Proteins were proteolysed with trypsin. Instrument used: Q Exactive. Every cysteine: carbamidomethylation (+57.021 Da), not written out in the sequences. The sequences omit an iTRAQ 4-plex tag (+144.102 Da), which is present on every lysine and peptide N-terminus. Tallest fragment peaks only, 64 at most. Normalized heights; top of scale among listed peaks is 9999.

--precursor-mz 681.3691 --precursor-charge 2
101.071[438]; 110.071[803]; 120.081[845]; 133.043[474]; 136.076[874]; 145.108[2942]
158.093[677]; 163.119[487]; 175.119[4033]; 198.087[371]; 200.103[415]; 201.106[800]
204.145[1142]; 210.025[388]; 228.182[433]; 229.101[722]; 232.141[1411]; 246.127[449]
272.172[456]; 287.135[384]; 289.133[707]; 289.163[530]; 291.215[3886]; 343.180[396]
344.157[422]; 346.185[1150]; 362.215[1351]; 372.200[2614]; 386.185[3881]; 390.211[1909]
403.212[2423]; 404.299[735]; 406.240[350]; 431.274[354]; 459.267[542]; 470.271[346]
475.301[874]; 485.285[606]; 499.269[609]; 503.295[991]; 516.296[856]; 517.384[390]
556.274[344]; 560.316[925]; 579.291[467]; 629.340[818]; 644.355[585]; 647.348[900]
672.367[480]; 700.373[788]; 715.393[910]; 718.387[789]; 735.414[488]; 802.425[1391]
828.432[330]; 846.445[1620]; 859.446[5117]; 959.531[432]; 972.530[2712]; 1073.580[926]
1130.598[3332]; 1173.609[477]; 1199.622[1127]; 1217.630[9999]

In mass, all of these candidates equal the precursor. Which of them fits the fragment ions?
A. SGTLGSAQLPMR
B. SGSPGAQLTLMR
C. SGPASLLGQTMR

A; SGTLGSAQLPMR. Totals of matched b and y ions: 19 for A, 5 for B and 5 for C.

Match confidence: 99%
Ions assigned:
101.071  imm. Q
145.108  whole tag
158.093  y1-NH3
175.119  y1
200.103  internal AQ
201.106  internal PM-CO
204.145  a1
229.101  internal PM
232.141  b1
287.135  internal SAQ
289.133  y2-NH3
289.163  b2
344.157  internal GSAQ
362.215  a3
372.200  b3-H2O
386.185  y3-NH3
390.211  b3
403.212  y3
475.301  a4
485.285  b4-H2O
499.269  y4-NH3
503.295  b4
516.296  y4
560.316  b5
629.340  b6-H2O
644.355  y5
647.348  b6
672.367  parent-H2O++
700.373  b7-H2O
715.393  y6
718.387  b7
802.425  y7
828.432  b8-H2O
846.445  b8
859.446  y8
959.531  b9
972.530  y9
1073.580  y10
1130.598  y11